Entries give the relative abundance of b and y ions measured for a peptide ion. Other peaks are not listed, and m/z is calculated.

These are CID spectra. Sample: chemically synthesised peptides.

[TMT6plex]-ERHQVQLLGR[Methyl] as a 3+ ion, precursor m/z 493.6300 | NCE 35
```
189.1346 (Intensität 11) <y1>
246.1561 (Intensität 4) <y2>
258.1606 (Intensität 4) <b2^2+>
300.6950 (Intensität 4) <y5^2+>
326.6901 (Intensität 12) <b3^2+>
359.2401 (Intensität 14) <y3>
390.7193 (Intensität 8) <b4^2+>
414.2585 (Intensität 3) <y7^2+>
440.2535 (Intensität 13) <b5^2+>
472.3242 (Intensität 100) <y4>
482.7880 (Intensität 19) <y8^2+>
504.2828 (Intensität 19) <b6^2+>
515.3139 (Intensität 7) <b2>
560.8249 (Intensität 26) <b7^2+>
600.3828 (Intensität 16) <y5>
617.3669 (Intensität 15) <b8^2+>
645.8776 (Intensität 19) <b9^2+>
652.3728 (Intensität 7) <b3>
699.4512 (Intensität 15) <y6>
780.4314 (Intensität 1) <b4>
827.5098 (Intensität 5) <y7>
964.5687 (Intensität 4) <y8>
```

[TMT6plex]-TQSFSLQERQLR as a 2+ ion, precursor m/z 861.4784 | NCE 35
```
288.2030 (Intensität 2) <y2>
331.2179 (Intensität 11) <b1>
415.2356 (Intensität 1) <y6^2+>
416.2616 (Intensität 21) <y3>
459.2765 (Intensität 6) <b2>
515.2936 (Intensität 14) <y8^2+>
546.3085 (Intensität 12) <b3>
572.3627 (Intensität 32) <y4>
588.8278 (Intensität 3) <y9^2+>
632.3439 (Intensität 5) <y10^2+>
653.8513 (Intensität 9) <b9^2+>
693.3769 (Intensität 12) <b4>
696.3731 (Intensität 6) <y11^2+>
701.4053 (Intensität 5) <y5>
717.8806 (Intensität 83) <b10^2+>
774.4226 (Intensität 47) <b11^2+>
780.4089 (Intensität 12) <b5>
829.4639 (Intensität 100) <y6>
893.4930 (Intensität 9) <b6>
942.5479 (Intensität 11) <y7>
1021.5516 (Intensität 18) <b7>
1029.5800 (Intensität 2) <y8>
1150.5941 (Intensität 52) <b8>
1176.6484 (Intensität 15) <y9>
1263.6804 (Intensität 3) <y10>
1306.6953 (Intensität 8) <b9>
1391.7390 (Intensität 3) <y11>
1434.7539 (Intensität 3) <b10>
1547.8379 (Intensität 24) <b11>
```

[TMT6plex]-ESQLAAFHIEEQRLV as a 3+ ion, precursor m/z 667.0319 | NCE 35
```
231.1703 (Intensität 1) <y2>
359.2128 (Intensität 3) <b1>
387.2714 (Intensität 4) <y3>
446.2448 (Intensität 2) <b2>
512.2827 (Intensität 24) <y8^2+>
515.3300 (Intensität 33) <y4>
557.2982 (Intensität 57) <b8^2+>
574.3034 (Intensität 23) <b3>
585.8170 (Intensität 12) <y9^2+>
613.8402 (Intensität 42) <b9^2+>
621.3355 (Intensität 9) <y10^2+>
644.3726 (Intensität 25) <y5>
678.3615 (Intensität 21) <b10^2+>
687.3875 (Intensität 20) <b4>
713.3961 (Intensität 2) <y12^2+>
742.8828 (Intensität 44) <b11^2+>
758.4246 (Intensität 26) <b5>
773.4152 (Intensität 100) <y6>
777.4254 (Intensität 1) <y13^2+>
806.9120 (Intensität 10) <b12^2+>
820.9414 (Intensität 2) <y14^2+>
829.4617 (Intensität 67) <b6>
884.9626 (Intensität 4) <b13^2+>
886.4993 (Intensität 86) <y7>
941.5046 (Intensität 2) <b14^2+>
976.5301 (Intensität 88) <b7>
1023.5582 (Intensität 28) <y8>
1113.5890 (Intensität 2) <b8>
1170.6266 (Intensität 6) <y9>
1241.6637 (Intensität 4) <y10>
1312.7008 (Intensität 2) <y11>
```